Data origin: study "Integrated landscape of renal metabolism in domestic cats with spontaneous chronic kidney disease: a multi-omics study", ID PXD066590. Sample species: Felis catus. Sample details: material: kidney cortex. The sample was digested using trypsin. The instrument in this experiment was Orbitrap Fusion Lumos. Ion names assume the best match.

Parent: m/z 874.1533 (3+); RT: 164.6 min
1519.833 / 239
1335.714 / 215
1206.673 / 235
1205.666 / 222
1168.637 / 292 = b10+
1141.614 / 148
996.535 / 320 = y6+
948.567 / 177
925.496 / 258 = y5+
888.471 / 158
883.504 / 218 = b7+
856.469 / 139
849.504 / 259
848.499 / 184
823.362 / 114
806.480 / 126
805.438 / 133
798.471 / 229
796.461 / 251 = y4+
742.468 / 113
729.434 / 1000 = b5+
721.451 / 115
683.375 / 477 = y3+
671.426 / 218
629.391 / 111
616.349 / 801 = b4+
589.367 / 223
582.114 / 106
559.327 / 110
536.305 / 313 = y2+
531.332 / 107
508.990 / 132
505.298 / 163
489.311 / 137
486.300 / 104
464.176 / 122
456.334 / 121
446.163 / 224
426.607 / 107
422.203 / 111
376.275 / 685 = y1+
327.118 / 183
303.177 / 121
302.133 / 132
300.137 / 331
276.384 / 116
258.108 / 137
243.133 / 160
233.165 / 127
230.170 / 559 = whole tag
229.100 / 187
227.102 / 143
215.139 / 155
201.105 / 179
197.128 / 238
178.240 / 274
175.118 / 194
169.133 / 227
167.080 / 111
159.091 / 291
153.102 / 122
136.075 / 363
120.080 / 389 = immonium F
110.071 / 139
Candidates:
* (+229.16)-SLADIPGPSTPVFLAELFC(+57.02)K(+229.16) [confident]
PTMs: a TMT 6/10/11-plex tag on the N-terminus, carbamidomethylation on C19 and a TMT 6/10/11-plex tag on K20
Monoisotopic mass: 2619.4388 Da
Backbone bonds with an ion: 10 of 19
Organism: Felis catus
Residues whose order the peaks leave open: S1-D4, P6-G7, P8-T10, P11-L14